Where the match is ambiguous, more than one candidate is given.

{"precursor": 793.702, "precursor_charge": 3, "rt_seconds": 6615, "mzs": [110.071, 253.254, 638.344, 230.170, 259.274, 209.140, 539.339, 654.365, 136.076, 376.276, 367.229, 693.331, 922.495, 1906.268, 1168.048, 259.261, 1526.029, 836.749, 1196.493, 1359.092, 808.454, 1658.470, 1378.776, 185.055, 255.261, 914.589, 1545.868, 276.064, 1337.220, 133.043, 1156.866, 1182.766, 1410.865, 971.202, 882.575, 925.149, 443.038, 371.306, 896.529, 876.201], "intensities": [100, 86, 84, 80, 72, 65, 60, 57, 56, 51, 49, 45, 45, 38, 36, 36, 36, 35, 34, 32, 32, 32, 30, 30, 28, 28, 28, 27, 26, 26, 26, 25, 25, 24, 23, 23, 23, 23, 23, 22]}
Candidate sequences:
  HVGDLGNIDC[Carbamidomethyl]DMNGNIDYK[TMT6plex], 90%
Mods: carbamidomethylation on C10 and a TMT 6/10/11-plex tag on K19
Formula: C96[13C]4H156N27[15N]O35S2
Monoisotopic mass: 2378.0834 Da
Backbone bonds with an ion: 5 of 18
Neutral mass: 2378.084 Da
Residues whose order the peaks leave open: H1-N7, I8-D11, M12-I16
Marked peaks: 110.07 Imm-H; 133.04 Imm-C(cam); 136.08 Imm-Y; 209.14 a2; 230.17 tag ion; 376.28 y1; 539.34 y2; 654.37 y3; 693.33 b7; 1196.49 b11

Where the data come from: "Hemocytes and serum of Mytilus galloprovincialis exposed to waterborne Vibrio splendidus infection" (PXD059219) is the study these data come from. The sample analysed here came from Mytilus galloprovincialis. Proteolysis was carried out with trypsin. MS used: LTQ Orbitrap Elite.